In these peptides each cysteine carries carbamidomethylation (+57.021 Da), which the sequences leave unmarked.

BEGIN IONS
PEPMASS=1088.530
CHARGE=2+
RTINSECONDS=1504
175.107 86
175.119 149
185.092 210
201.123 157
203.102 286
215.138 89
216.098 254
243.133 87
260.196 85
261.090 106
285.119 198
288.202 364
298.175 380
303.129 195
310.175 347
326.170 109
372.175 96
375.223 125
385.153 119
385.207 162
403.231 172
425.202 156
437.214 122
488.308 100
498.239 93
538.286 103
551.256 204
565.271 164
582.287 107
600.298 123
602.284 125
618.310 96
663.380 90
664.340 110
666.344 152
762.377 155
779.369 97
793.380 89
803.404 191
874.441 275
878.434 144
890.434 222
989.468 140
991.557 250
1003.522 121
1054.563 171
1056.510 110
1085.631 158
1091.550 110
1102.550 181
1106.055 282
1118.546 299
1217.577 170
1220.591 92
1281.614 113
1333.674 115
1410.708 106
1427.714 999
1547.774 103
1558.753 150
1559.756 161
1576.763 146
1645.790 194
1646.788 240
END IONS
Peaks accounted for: 1427.71 [y12], 298.18 [b3-H2O], 310.18 [y2], 203.10 [b2], 874.44 [y7], 216.10 [SQ internal], 1646.79 [y14 iso1], 185.09 [b2-H2O], 285.12 [SQS-H2O internal], 303.13 [SQS internal], 1645.79 [y14], 803.40 [y6], 1102.55 [y9], 1217.58 [y10], 385.21 [b4-H2O], 1559.76 [y13 iso1], 201.12 [IS internal], 425.20 [y3], 666.34 [y5], 1558.75 [y13], 989.47 [y8], 600.30 [b6-H2O], 437.21 [LDAH internal], 1056.51 [b10-H2O], 326.17 [PID internal], 538.29 [y4], 618.31 [b6], 215.14 [TI internal], 175.11 [a2]
First choice: TTISQSMPIDLDAHQIDYK - 99%
Mods: none
Molecular formula: C94H150N24O33S
Monoisotopic mass: 2175.0518 Da
Intensity explained: 54%
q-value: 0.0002
Protein's organism: Acetivibrio thermocellus
Measured neutral mass: 2175.045 Da
Order not shown by the fragments: I3-Q5, P8-I9, Y18-K19

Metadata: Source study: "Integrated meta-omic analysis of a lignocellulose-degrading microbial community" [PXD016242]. Peptides were generated by digestion with trypsin. Instrument = Q Exactive; fragmentation = HCD.